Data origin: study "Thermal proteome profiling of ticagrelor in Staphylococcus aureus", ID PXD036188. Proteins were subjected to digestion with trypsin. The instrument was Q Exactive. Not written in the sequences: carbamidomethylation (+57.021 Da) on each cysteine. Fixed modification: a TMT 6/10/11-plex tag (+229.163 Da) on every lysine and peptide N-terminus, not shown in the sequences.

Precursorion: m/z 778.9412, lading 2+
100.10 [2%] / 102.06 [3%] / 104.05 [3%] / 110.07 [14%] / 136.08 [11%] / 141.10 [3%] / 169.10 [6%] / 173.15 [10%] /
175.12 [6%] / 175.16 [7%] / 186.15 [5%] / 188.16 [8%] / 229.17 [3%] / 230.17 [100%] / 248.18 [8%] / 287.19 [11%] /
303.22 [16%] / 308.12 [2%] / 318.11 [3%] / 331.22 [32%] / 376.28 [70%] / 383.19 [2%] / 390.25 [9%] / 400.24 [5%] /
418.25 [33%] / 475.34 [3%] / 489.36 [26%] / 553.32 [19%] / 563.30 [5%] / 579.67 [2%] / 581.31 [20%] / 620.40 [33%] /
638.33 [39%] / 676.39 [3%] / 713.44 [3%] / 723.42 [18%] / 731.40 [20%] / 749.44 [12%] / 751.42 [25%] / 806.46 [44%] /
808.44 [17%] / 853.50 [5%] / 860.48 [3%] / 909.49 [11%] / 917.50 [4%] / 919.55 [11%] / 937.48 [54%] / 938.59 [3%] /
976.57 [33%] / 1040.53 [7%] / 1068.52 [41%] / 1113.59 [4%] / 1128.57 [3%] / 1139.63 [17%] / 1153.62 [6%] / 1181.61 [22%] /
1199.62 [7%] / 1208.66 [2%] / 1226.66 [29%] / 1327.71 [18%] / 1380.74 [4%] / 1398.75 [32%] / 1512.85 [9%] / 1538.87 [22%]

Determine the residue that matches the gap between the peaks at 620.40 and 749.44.
Peak-to-peak difference 129.04; matches glutamate (E), residue mass 129.04.

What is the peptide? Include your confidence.
TSYGLGEMIK
How sure: high

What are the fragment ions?
cleaved tag 230.17, y1 376.28, b7 937.48, y5 806.46, b8 1068.52, b4 638.33, y7 976.57, y3 620.40, b2 418.25, b1 331.22, y9 1226.66, y2 489.36, b5 751.42, b9 1181.61, b3 581.31, a3 553.32, a5 723.42, b6 808.44, y8 1139.63, a1 303.22, y4 749.44, imm. Y 136.08, a7 909.49, y6 919.55, a2 390.25, a8 1040.53, a9 1153.62, b2-H2O 400.24, b3-H2O 563.30, imm. M 104.05, imm. E 102.06, int GEM 318.11, int SYG 308.12, y9-H2O 1208.66

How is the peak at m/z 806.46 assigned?
Identity of m/z 806.46: y5 - the last 5 residues (GEMIK), charge 1+.

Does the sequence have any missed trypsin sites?
Missed cleavages: none.

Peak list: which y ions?
y1, y2, y3, y4, y5, y6, y7, y8 and y9.

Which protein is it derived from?
Glycerate kinase (BN1321_170076, A0A0U1MHE2), residues 103 to 112 (not unique: other genes encoding it, 5).